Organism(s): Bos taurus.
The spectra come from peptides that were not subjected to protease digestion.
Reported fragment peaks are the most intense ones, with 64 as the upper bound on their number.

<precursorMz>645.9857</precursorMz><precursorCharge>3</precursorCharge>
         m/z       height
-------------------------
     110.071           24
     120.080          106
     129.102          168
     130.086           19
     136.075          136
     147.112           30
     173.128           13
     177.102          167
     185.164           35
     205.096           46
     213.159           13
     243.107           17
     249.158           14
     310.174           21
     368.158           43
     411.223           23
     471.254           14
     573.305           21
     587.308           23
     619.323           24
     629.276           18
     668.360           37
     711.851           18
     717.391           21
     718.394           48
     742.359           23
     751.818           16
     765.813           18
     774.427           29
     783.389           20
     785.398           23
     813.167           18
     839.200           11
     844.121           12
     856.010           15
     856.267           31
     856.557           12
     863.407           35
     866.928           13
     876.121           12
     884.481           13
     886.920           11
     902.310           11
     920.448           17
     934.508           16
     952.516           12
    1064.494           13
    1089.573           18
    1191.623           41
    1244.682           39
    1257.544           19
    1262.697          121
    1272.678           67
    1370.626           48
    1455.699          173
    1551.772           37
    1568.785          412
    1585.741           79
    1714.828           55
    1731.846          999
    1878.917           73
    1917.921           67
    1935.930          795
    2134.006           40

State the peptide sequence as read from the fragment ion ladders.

The neutral mass is 1934.935 Da for the 3+ precursor at m/z 645.9857.

y fragments, read from the C-terminus, starting with one water and one proton (19.018):
y1 147.112: +128.094 = K
y2 310.174: +163.062 = Y
y3 411.223: +101.049 = T
y5 668.360: +257.137 = a mass that would fit E + K, or R + T
y6 783.389: +115.029 = D
y7 920.448: +137.059 = H
y 1455.699: +535.251 = a stretch that the mass alone does not identify
y 1568.785: +113.086 = L/I
y 1731.846: +163.061 = Y
y 1878.917: +147.071 = F
Delta (MH+ - last y): 57.03 = G

We read the b series from the N-terminus, starting from a proton (1.007):
b2 205.096: +204.089 = a mass that would fit F + G
b3 368.158: +163.062 = Y

From these steps alone: GFYL{535.251}HD{257.137}TYK. Any L could be I.

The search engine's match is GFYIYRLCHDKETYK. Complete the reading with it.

YRLC accounts for the 535.251 gap (calc. 535.258).
KE accounts for the 257.137 gap (calc. 257.138).
The whole peptide comes to 1934.935 Da, against 1934.935 measured.

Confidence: 0.99
Explained peaks:
m/z 110.071: Imm-H
m/z 120.080: Imm-F
m/z 129.102: y1-H2O
m/z 130.086: y1-NH3
m/z 136.075: Imm-Y
m/z 147.112: y1
m/z 177.102: a2
m/z 205.096: b2
m/z 310.174: y2
m/z 368.158: b3
m/z 411.223: y3
m/z 668.360: y5
m/z 783.389: y6
m/z 920.448: y7
m/z 1455.699: y11
m/z 1568.785: y12
m/z 1714.828: y13-NH3
m/z 1731.846: y13
m/z 1878.917: y14
m/z 1935.930: precursor